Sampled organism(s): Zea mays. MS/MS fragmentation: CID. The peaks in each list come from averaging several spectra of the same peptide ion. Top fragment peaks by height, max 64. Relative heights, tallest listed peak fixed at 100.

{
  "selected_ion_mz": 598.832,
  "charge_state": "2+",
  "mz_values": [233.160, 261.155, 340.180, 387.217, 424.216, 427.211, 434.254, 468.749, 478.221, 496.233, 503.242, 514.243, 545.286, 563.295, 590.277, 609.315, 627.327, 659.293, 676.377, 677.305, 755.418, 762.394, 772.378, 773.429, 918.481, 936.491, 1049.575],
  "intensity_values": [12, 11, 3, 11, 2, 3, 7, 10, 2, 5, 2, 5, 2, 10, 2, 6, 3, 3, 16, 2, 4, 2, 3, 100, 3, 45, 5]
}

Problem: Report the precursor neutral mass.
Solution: 1195.649 Da, the result of (m/z minus 1.00728) times 2.

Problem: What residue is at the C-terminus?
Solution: K, lysine.

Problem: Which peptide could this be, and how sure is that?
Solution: FLYPLESSIK (firm)

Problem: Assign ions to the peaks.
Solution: 773.429 y7, 936.491 y8, 676.377 y6, 233.160 a2, 387.217 y7++, 261.155 b2, 563.295 y5, 468.749 y8++, 434.254 y4, 1049.575 y9, 514.243 int(PLESS), 755.418 y7-H2O, 627.327 int(PLESSI), 427.211 int(PLES), 340.180 int(PLE), 918.481 y8-H2O, 424.216 b3, 503.242 int(YPLE), 545.286 y5-H2O

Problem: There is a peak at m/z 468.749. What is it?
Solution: Ion: y8++. m/z: 468.749. Corresponds to the last 8 residues (YPLESSIK), charge 2+.

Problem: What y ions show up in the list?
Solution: y4, y5, y6, y7, y8 and y9.

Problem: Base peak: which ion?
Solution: m/z 773.429, ion y7, the last 7 residues (PLESSIK), charge 1+.